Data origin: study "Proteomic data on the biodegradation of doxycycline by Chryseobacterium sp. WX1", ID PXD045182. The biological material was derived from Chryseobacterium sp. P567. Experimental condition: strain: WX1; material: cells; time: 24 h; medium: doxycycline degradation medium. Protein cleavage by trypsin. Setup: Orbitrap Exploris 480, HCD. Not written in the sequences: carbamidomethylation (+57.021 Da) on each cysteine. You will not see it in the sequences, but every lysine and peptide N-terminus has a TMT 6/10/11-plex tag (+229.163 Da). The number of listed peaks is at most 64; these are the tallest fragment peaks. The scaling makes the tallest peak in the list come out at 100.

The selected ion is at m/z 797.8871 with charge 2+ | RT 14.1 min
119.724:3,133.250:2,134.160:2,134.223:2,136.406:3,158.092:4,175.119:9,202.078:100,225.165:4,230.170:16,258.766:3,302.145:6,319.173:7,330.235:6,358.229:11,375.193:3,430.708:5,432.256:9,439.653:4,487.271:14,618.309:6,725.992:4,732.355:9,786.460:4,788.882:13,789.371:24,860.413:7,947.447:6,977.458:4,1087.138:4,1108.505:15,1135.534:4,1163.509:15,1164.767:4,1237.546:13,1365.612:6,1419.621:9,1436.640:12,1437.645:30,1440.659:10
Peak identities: 175.12 (y1 +R), 319.17 (y3 +SG), 432.26 (y4 +I), 977.46 (y9), 1108.51 (y10 +M), 1237.55 (y11 +E), 358.23 (b1 +Q), 487.27 (b2 +E), 618.31 (b3 +M), 732.36 (b4 +N), 860.41 (b5 +Q), 947.45 (b6 +S), 1163.51 (b8 +SE), 158.09 (y1-NH3), 302.15 (y3-NH3), 330.24 (a1), 788.88 (precursor-H2O++), 789.37 (precursor-NH3++), 230.17 (cleaved tag)
Match: QEMNQSSEISGR
Match confidence: 0.99
Alternative assignments: n/a
Error: -1.5 ppm | Share of listed intensity explained: 47% | Bond coverage: 9 of 11 | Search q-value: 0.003 | Precursor neutral mass: 1593.760 Da | Residues whose order the peaks leave open: S7-E8, S10-G11